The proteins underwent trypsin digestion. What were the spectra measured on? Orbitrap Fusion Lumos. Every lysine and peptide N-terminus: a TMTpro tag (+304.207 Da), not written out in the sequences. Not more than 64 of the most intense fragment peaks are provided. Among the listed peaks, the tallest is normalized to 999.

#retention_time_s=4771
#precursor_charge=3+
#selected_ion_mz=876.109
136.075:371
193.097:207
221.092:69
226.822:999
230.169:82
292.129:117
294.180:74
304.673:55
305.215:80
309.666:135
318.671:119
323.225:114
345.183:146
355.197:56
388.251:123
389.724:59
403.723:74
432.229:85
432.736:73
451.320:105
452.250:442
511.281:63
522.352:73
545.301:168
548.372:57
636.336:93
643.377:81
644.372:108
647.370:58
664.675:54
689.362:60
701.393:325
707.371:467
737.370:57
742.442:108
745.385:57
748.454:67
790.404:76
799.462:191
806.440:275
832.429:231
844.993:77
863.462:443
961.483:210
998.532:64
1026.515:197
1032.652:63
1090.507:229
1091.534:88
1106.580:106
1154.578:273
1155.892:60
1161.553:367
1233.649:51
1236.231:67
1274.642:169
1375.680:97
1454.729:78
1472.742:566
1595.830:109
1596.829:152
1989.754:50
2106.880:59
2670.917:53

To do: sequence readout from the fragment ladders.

Precursor m/z 876.109 at 3+ works out to 2625.305 Da neutral mass.

The y ladder begins at 19.018 (water plus a proton) and is read from the C-terminus:
y? 545.301: +526.283 = residues left unassigned
y? 644.372: +99.071 = V
y? 701.393: +57.021 = G
y? 832.429: +131.036 = M
y? 961.483: +129.054 = E
y? 1090.507: +129.024 = E
y? 1161.553: +71.046 = A
y? 1274.642: +113.089 = L/I
y? 1375.680: +101.038 = T
y? 1472.742: +97.062 = P
Gap from the last y ion to MH+: 1153.57 = residues left unassigned

Here is the b series, read from the N-terminus and starting from a proton (1.007):
b1 452.250: +451.243 = M(+15.99) with the terminal +304.21
b3 636.336: +184.086 = a gap that could be P + S
b4 707.371: +71.035 = A
b5 806.440: +99.069 = V
b6 863.462: +57.022 = G
b7 1026.515: +163.053 = Y
b8 1154.578: +128.063 = Q

Result: M[+15.9949][184.086]AVGYQPTLAEEMGV[526.283], incomplete where a mass is shown. Read L as L or I.

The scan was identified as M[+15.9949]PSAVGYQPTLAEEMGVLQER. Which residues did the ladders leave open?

PS accounts for the 184.086 gap (calc. 184.085).
LQER accounts for the 526.283 gap (calc. 526.286).
The peptide's calculated mass is 2625.310 Da.

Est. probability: 99%
Labelled peaks: 136.075 [immonium Y], 193.097 [int GY-CO], 221.092 [int GY], 292.129 [int YQ], 305.215 [tag ion], 355.197 [int PSAV], 452.250 [b1], 545.301 [y4], 636.336 [b3], 643.377 [b4-CH4SO], 644.372 [y5], 689.362 [b4-H2O], 701.393 [y6], 707.371 [b4], 742.442 [b5-CH4SO], 799.462 [b6-CH4SO], 806.440 [b5], 832.429 [y7], 863.462 [b6], 961.483 [y8], 998.532 [a7], 1026.515 [b7], 1090.507 [y9], 1154.578 [b8], 1161.553 [y10], 1274.642 [y11], 1375.680 [y12], 1454.729 [y13-H2O], 1472.742 [y13]